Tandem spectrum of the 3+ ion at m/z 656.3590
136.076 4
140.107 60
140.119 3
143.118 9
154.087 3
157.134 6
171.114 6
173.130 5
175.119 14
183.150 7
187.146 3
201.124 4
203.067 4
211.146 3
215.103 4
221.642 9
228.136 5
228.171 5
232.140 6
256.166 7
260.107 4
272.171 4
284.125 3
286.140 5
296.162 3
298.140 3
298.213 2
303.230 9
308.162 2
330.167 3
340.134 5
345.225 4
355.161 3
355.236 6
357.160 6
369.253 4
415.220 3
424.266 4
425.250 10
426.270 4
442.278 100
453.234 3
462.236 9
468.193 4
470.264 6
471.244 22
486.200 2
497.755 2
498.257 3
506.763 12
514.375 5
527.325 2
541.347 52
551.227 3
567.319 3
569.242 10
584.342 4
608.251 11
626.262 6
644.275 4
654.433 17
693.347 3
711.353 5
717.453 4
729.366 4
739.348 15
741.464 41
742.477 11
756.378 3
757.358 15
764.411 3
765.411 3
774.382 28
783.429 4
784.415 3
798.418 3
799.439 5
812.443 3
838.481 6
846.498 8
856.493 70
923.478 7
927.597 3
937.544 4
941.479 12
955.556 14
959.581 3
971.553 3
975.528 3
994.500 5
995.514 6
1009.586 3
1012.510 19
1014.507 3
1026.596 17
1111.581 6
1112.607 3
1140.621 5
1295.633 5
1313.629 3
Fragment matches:
y1 +R: 175.119
y2 +G: 232.140
y3 +I: 345.225
y4 +P: 442.278
y4++: 221.642
y5 +V: 541.347
y6 +L: 654.433
y7 +S: 741.464
y8 +D: 856.493
y9 +V: 955.556
y10 +A: 1026.596
b4: 486.200
b6 +TG: 644.275
b7 +I: 757.358
b8 +K(prop): 941.479
b8++: 471.244
b9 +A: 1012.510
b9++: 506.763
b10 +V: 1111.581
b12 +DS: 1313.629
y4-H2O: 424.266
y4-NH3: 425.250
y8-H2O: 838.481
y9-H2O: 937.544
b3-H2O: 340.134
b4-H2O: 468.193
b5-H2O: 569.242
b6-H2O: 626.262
b7-H2O: 739.348
b8-H2O: 923.478
b8-H2O++: 462.236
b9-H2O: 994.500
b9-H2O++: 497.755
b12-H2O: 1295.633
a7: 729.366
int GI-CO: 143.118
int GI: 171.114
int SL-CO: 173.130
int PI-CO: 183.150
int SL: 201.124
int DS: 203.067
int PI: 211.146
int VD: 215.103
int K(prop)A-CO: 228.171
int K(prop)A: 256.166
int MQ: 260.107
int AVD: 286.140
int IK(prop): 298.213
int GIK(prop): 355.236
int PMQ: 357.160
int IK(prop)A: 369.253
int VDSL: 415.220
int GIK(prop)A: 426.270
int K(prop)AVD: 470.264
b9-H2O++ 13C: 498.257
Assignment: EPMQTGIK(prop)AVDSLVPIGR (probable, 90%)
Calculated monoisotopic mass: 1966.0557 Da
Share of listed intensity explained: 71%
Backbone bonds with an ion: 13 of 17
Species: Homo sapiens
Residues whose order the peaks leave open: E1-Q4, T5-G6

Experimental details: The specimen is from Homo sapiens. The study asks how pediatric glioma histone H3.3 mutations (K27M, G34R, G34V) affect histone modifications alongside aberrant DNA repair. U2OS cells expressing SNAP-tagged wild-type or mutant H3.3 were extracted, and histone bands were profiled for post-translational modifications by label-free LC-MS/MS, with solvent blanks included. Sample conditions: strain: U2OS; material: cells (histone gel bands from total extract). Cleaved with trypsin. Acquired on Q Exactive HF with HCD.